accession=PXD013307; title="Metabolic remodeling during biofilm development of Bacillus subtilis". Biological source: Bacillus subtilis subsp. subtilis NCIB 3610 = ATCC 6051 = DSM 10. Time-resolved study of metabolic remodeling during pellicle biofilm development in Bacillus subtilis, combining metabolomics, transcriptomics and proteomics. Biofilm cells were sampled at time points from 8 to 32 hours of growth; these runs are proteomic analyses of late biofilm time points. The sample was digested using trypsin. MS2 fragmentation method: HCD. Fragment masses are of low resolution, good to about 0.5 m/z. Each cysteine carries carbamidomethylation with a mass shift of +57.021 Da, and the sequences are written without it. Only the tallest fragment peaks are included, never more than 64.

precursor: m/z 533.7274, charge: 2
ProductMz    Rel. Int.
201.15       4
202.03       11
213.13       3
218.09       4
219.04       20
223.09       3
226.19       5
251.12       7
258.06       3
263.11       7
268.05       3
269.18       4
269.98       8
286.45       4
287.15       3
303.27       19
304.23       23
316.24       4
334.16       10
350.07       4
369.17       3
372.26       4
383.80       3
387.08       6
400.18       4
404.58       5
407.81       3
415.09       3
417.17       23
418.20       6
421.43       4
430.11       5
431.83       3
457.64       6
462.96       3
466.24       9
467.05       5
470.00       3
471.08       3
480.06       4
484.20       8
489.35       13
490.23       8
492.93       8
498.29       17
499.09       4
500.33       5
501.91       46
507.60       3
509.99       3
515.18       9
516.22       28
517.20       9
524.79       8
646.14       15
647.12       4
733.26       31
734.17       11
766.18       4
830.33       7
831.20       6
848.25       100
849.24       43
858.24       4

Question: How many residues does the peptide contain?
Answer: Number of residues: 9.

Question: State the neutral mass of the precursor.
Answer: With 1.00728 as the proton mass, (m/z − 1.00728) × 2 = 1065.440 Da.

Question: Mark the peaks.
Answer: 304.23 = y2, 417.17 = y3, 646.14 = y5, 733.26 = y6, 848.25 = y7, 498.29 = y8²⁺, 219.04 = b2, 334.16 = b3, 287.15 = y2-NH3, 400.18 = y3-NH3, 515.18 = y4-NH3, 830.33 = y7-H2O, 489.35 = y8-H2O²⁺, 201.15 = b2-H2O, 524.79 = parent-H2O²⁺, 418.20 = y3 isotope, 647.12 = y5 isotope, 734.17 = y6 isotope, 849.24 = y7 isotope

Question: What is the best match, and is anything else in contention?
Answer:
#1 AM[Oxidation]DSNDLER (confidence 99%)

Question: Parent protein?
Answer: Large ribosomal subunit assembly factor BipA (bipA, O07631), residues 44 to 52.

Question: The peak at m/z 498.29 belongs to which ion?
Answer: The peak at m/z 498.29 is y8²⁺: the last 8 residues (MDSNDLER), charge 2+.

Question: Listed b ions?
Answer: b2 and b3.

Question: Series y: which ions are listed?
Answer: y2, y3, y5, y6, y7 and y8.